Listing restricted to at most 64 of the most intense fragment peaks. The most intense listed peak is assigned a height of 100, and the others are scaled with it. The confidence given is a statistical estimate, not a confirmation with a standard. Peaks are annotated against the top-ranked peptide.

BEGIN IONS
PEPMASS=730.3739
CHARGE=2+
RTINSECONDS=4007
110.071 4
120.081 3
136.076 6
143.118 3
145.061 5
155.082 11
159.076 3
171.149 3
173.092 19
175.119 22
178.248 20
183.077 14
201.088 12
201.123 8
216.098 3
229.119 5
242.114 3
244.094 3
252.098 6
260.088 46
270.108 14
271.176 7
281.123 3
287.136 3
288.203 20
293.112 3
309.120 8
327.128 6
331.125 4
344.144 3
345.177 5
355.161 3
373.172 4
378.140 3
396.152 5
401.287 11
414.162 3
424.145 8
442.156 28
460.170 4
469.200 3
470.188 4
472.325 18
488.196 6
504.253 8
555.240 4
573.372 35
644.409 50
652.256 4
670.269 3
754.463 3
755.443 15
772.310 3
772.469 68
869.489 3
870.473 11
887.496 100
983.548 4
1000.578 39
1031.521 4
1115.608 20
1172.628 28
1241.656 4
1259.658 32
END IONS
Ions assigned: y1 +R at 175.119 | y2 +L at 288.203 | y3 +I at 401.287 | y4 +A at 472.325 | y5 +T at 573.372 | y6 +A at 644.409 | y7 +Q at 772.469 | y8 +D at 887.496 | y9 +L at 1000.578 | y10 +D at 1115.608 | y11 +G at 1172.628 | y12 +S at 1259.658 | b2 +EA at 201.088 | b5 +SGD at 460.170 | y2-NH3 at 271.176 | y7-H2O at 754.463 | y7-NH3 at 755.443 | y8-H2O at 869.489 | y8-NH3 at 870.473 | y9-NH3 at 983.548 | y12-H2O at 1241.656 | b2-H2O at 183.077 | b3-H2O at 270.108 | b4-H2O at 327.128 | b5-H2O at 442.156 | b6-H2O at 555.240 | b7-H2O at 670.269 | a2 at 173.092 | int(SG) at 145.061 | int(AS) at 159.076 | int(DL-CO) at 201.123 | int(ASG) at 216.098 | int(DL) at 229.119 | int(DQ) at 244.094 | int(SGD) at 260.088 | int(ASGD) at 331.125 | int(DLD) at 344.144 | int(SGDL) at 373.172
First choice: EASGDLDQATAILR
How sure: 99%
Alternative assignments: none in contention
Modified residues: none; Monoisotopic mass: 1458.7314 Da; Bond coverage: 12 of 13; Observed mass: 1458.733 Da; Order not shown by the fragments: E1-A2

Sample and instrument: The sample was prepared from Moorella thermoacetica ATCC 39073. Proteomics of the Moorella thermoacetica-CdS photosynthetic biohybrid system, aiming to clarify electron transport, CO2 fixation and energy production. The sample: strain: ATCC 39073. The proteins were cleaved with trypsin. Peptides were fragmented with HCD and the spectra were recorded on Orbitrap Fusion Lumos.